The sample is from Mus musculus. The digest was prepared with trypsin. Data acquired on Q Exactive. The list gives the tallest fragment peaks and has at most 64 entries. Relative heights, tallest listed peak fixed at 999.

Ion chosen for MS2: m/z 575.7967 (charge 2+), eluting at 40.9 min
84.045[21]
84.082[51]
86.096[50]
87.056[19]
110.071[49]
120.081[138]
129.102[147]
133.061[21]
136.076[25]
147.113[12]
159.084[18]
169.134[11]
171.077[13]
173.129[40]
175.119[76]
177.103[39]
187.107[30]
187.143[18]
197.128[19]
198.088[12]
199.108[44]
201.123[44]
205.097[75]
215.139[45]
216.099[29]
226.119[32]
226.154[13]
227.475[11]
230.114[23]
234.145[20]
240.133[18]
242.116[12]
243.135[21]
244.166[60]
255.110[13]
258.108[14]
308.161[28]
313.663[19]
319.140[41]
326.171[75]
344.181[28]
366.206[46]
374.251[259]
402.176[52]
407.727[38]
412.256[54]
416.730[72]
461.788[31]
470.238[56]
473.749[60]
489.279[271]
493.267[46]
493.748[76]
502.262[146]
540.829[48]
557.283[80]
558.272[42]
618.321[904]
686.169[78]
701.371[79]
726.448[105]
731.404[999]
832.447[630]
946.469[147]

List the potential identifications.
#1 FGNTLEDKAR (0.99)

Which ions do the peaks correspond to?
y1 175.12, y3 374.25, y4 489.28, y5 618.32, y6 731.40, y6²⁺ 366.21, y7 832.45, y7²⁺ 416.73, y8²⁺ 473.75, y9²⁺ 502.26, b2 205.10, b3 319.14, y7-H2O²⁺ 407.73, y9-NH3²⁺ 493.75, b4-H2O 402.18, a2 177.10, int(TL-CO) 187.14, int(TL-H2O) 197.13, int(NT-H2O) 198.09, int(TL) 215.14, int(NT) 216.10, int(LE) 243.14, int(TLE-H2O) 326.17, int(TLE) 344.18, immonium E-H2O 84.05, immonium K-NH3 84.08, immonium L/I 86.10, immonium N 87.06, immonium F 120.08

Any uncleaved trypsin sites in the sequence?
It contains 1, located after K8.

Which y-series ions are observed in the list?
y1, y3, y4, y5, y6, y7, y8 and y9.

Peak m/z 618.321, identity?
The peak at m/z 618.321 comes from y5, that is, the last 5 residues (EDKAR), charge 1+.